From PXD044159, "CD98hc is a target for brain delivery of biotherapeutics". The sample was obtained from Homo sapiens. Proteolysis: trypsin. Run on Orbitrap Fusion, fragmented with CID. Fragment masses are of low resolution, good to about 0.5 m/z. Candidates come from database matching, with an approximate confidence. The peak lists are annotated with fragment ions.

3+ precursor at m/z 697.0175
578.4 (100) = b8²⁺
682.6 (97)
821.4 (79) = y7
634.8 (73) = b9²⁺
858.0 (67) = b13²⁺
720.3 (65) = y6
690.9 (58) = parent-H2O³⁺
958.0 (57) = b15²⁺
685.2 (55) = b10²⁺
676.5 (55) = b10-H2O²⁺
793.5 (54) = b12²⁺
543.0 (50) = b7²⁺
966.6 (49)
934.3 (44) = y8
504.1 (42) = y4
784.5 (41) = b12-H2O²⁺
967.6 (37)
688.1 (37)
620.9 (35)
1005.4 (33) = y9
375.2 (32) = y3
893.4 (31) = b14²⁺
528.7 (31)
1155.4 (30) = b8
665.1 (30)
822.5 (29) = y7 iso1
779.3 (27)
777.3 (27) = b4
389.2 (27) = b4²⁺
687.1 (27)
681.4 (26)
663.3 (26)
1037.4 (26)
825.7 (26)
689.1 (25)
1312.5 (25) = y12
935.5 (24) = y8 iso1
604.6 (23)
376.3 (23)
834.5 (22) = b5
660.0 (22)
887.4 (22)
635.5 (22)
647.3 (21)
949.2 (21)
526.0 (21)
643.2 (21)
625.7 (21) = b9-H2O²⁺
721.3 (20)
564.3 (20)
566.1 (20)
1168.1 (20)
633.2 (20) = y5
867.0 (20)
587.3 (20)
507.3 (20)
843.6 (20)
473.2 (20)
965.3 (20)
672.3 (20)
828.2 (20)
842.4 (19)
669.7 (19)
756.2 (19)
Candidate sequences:
1. (tmt)-VRYEGSYALTSEEAER | 0.99
Modified residues: a TMT 6/10/11-plex tag on the N-terminus; Elemental formula: C87[13C]4H142N23[15N]O32; Calculated monoisotopic mass: 2088.0327 Da; Explained intensity: 54%; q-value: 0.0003; Species: Homo sapiens; Observed mass: 2088.031 Da